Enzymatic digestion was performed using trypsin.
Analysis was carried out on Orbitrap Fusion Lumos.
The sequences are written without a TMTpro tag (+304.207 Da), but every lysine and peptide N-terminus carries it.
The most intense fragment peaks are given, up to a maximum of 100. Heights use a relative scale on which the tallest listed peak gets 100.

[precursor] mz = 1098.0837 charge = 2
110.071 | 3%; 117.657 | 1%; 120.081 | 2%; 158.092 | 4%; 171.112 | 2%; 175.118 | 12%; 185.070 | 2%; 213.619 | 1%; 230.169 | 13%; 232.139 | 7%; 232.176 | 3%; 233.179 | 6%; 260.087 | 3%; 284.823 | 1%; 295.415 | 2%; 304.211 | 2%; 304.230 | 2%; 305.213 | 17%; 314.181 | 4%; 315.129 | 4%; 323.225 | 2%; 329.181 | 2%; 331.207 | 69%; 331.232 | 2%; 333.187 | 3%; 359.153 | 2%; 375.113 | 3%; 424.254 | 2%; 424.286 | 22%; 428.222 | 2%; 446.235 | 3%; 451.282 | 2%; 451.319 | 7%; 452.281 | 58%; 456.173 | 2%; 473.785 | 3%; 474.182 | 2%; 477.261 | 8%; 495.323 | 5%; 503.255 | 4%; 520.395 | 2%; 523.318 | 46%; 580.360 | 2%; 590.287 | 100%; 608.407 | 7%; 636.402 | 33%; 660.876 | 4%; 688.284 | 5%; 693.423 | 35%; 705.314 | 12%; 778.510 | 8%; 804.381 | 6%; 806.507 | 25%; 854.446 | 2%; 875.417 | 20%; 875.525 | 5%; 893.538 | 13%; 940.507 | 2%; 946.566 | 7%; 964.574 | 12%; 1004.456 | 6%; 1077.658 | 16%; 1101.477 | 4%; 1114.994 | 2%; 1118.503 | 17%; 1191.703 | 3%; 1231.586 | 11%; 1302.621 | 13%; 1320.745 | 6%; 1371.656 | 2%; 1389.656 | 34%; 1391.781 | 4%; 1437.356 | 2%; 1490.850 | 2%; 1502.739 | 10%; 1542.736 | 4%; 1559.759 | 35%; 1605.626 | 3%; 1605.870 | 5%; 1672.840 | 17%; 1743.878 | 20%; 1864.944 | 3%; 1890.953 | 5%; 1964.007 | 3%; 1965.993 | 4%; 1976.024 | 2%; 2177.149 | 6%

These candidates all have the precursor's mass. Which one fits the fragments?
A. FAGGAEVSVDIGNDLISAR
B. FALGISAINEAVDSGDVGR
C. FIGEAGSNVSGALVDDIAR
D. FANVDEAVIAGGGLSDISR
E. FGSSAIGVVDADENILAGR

B.

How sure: 0.99
Peak identities:
imm F	120.081
y1-NH3	158.092
internal LG	171.112
y1	175.118
y2	232.139
internal DSG	260.087
whole tag	305.213
y3-NH3	314.181
internal NEA	315.129
internal GISA	329.181
y3	331.207
internal VDSG	359.153
internal DSGD	375.113
a1	424.286
y4-H2O	428.222
y4	446.235
b1	452.281
a2	495.323
y5	503.255
b2	523.318
y6	590.287
a3	608.407
b3	636.402
y7-NH3	688.284
b4	693.423
y7	705.314
a5	778.510
y8	804.381
b5	806.507
y9	875.417
b6-H2O	875.525
b6	893.538
b7-H2O	946.566
b7	964.574
y10	1004.456
b8	1077.658
y11-NH3	1101.477
y11	1118.503
b9	1191.703
y12	1231.586
y13	1302.621
b10	1320.745
y14-H2O	1371.656
y14	1389.656
b11	1391.781
b12	1490.850
y15	1502.739
y16-NH3	1542.736
y16	1559.759
b13	1605.870
y17	1672.840
y18	1743.878
b16	1864.944
b17	1964.007